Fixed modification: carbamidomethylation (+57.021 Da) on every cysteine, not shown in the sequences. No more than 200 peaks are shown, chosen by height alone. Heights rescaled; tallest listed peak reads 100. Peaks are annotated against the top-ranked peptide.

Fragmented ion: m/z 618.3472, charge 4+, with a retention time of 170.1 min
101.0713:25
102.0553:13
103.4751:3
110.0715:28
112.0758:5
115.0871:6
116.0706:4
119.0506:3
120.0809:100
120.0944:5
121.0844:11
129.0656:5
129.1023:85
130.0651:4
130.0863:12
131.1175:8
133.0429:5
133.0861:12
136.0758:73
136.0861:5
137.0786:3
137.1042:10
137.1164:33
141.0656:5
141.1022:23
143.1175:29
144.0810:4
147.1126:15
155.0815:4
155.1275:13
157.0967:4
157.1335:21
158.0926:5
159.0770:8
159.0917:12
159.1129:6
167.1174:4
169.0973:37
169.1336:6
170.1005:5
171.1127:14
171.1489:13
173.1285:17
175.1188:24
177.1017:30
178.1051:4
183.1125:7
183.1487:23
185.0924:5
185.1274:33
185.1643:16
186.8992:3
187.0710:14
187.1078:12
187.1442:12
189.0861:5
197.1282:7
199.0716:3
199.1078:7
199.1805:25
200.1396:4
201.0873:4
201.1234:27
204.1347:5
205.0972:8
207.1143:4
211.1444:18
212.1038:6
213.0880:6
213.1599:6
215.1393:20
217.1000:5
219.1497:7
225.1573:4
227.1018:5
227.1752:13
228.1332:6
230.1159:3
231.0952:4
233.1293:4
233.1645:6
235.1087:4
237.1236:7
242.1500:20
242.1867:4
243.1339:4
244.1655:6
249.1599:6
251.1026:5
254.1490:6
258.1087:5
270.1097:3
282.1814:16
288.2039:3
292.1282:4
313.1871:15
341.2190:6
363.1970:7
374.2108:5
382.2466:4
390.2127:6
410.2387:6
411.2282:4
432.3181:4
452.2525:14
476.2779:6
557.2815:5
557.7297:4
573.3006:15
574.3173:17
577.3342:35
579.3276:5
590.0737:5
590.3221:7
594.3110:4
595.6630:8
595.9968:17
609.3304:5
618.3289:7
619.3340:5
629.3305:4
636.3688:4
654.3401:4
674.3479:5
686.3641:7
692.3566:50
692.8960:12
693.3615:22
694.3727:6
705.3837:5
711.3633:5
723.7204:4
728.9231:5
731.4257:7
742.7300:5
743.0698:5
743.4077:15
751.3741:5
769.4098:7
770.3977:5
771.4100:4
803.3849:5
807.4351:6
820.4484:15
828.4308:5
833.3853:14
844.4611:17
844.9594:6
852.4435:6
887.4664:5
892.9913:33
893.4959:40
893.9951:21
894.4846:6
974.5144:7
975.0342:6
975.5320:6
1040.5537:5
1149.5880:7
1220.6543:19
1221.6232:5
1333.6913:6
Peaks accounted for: Q immonium = 101.0713; E immonium = 102.0553; Y immonium = 136.0758; Y immonium isotope = 137.0786; y1-NH3 = 158.0926; y1 = 175.1188; a2 = 183.1487; b2 = 211.1444; b3 = 282.1814; int ALQ = 313.1871; y3 = 363.1970; int PALQ = 410.2387; int PPEK = 452.2525; y4 = 476.2779; int PALQY = 573.3006; y5 = 577.3342; y21++++ = 590.0737; y21++++ isotope = 590.3221; y16+++ = 595.6630; y16+++ isotope = 595.9968; int PPEKIA = 636.3688; y6-H2O = 674.3479; y6 = 692.3566; y6 isotope = 693.3615; y13++ = 731.4257; b14++ = 769.4098; y7 = 820.4484; y15++ = 844.4611; y15++ isotope = 844.9594; y16++ = 892.9913; y16++ isotope = 893.4959; y16++ 2nd isotope = 893.9951; y17++ = 974.5144; y10 = 1149.5880; y11 = 1220.6543
Peptide: IPALQYPPEKIASELKDTISTR
Match probability: 99%
Mods: none
Monoisotopic mass: 2469.3479 Da
Matched intensity: 32%
Bond coverage: 16 of 21
Protein's organism: Homo sapiens

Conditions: The biological material was derived from Homo sapiens. Recorded for this sample: material: breast tumour tissue (FFPE) spiked with super-SILAC mix. Proteins were proteolysed with trypsin. MS2 fragmentation method: HCD.